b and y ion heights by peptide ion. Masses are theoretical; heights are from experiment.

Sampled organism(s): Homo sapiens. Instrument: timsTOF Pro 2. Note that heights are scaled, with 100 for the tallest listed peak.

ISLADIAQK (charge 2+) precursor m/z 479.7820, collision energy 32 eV
275.171;81 (y2)
346.208;97 (y3)
385.245;14 (b4)
459.293;33 (y4)
500.271;26 (b5)
574.320;43 (y5)
645.357;62 (y6)
758.441;49 (y7)
845.473;100 (y8)

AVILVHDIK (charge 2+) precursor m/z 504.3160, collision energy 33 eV
260.197;50 (y2)
284.197;96 (b3)
375.224;75 (y3)
397.281;56 (b4)
512.283;100 (y4)
611.351;45 (y5)
724.435;72 (y6)
748.435;45 (b7)
837.519;76 (y7)

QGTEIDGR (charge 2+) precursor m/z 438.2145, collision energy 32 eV
232.140;53 (y2)
287.135;55 (b3)
347.167;40 (y3)
460.251;27 (y4)
589.294;100 (y5)
690.342;34 (y6)
747.363;26 (y7)